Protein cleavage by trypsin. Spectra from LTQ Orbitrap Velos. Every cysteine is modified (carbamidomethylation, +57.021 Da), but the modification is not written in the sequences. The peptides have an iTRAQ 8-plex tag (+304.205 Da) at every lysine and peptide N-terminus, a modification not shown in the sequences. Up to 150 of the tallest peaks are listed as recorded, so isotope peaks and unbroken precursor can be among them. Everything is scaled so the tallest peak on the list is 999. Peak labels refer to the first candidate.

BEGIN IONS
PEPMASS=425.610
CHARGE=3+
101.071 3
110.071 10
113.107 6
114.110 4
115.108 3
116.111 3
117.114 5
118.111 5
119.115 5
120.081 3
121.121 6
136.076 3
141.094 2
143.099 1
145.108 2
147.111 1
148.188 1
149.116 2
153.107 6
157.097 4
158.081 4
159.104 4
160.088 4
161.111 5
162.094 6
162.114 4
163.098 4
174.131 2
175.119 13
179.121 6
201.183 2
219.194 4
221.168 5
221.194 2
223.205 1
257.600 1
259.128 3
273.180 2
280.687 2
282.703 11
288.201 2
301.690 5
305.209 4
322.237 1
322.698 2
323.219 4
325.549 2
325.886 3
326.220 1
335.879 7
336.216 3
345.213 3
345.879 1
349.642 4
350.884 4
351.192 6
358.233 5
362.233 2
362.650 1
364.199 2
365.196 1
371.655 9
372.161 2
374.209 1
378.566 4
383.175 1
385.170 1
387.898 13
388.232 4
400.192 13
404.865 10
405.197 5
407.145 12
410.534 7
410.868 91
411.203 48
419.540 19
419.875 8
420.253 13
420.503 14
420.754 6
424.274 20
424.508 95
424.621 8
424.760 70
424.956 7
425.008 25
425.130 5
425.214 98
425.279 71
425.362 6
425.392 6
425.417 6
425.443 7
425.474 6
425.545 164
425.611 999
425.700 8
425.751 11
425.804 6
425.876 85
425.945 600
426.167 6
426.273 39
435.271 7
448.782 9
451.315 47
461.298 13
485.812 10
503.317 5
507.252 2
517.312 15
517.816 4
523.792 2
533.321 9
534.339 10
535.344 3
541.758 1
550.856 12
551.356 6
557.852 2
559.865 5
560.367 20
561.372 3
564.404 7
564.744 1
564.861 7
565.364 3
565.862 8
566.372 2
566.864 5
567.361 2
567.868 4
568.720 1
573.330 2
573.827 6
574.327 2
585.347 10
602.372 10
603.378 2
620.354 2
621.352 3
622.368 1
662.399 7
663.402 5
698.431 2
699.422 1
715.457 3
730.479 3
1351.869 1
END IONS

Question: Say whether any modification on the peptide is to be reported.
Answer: No.

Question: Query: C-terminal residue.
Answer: That is arginine (R).

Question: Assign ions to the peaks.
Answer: precursor^3+ at 425.61 | b3 at 560.37 | b2 at 461.30 | y1 at 175.12 | b8^2+ at 550.86 | y5 at 602.37 | y5-17 at 585.35 | y8-17^2+ at 448.78 | b8^2+ iso1 at 551.36 | reporter at 121.12 | reporter at 113.11 | y6^2+ at 358.23 | reporter at 117.11 | reporter at 119.12 | reporter at 118.11 | y5^2+ at 301.69 | reporter at 114.11 | y6 at 715.46 | b5 at 730.48 | reporter at 115.11 | reporter at 116.11 | b3 iso1 at 561.37 | y6-17 at 698.43 | b1 at 362.23 | y5 iso1 at 603.38 | y4^2+ at 273.18

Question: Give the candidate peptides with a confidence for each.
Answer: GVVIGITRR 98%

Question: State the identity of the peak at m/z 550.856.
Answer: The annotation at m/z 550.856 is b8^2+, which stands for the first 8 residues (GVVIGITR), charge 2+.

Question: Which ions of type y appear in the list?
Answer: y1, y4, y5 and y6.

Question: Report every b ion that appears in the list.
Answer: b1, b2, b3, b5 and b8.